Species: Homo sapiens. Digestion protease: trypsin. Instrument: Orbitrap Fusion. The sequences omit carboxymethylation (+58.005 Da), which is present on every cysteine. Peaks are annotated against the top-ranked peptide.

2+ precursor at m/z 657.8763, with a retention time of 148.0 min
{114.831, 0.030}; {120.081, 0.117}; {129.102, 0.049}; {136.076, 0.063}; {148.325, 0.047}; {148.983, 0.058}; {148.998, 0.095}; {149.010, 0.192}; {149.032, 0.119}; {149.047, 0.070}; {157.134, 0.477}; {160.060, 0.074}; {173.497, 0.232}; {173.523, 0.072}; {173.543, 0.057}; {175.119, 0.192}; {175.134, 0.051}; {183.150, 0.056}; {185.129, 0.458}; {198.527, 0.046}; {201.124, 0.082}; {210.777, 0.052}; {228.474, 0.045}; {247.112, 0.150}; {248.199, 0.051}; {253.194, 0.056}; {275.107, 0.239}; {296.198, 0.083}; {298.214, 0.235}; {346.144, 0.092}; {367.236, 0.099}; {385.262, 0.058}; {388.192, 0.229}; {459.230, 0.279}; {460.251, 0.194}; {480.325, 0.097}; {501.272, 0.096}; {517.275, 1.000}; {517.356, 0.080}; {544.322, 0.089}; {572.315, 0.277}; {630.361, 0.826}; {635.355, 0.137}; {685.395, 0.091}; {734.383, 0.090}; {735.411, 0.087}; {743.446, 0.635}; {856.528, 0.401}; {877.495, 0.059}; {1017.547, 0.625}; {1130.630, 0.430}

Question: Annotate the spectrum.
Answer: y1 at 175.119; y4 at 460.251; y5 at 517.275; y6 at 630.361; y7 at 743.446; y8 at 856.528; y9 at 1017.547; y10 at 1130.630; b2 at 185.129; b3 at 298.214; b4 at 459.230; b5 at 572.315; b6 at 685.395; a2 at 157.134; a5 at 544.322; internal LC-28 at 247.112; internal LC at 275.107; internal ILC at 388.192; internal ILCL at 501.272

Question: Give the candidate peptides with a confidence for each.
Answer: AILCLLLGGVER [confident]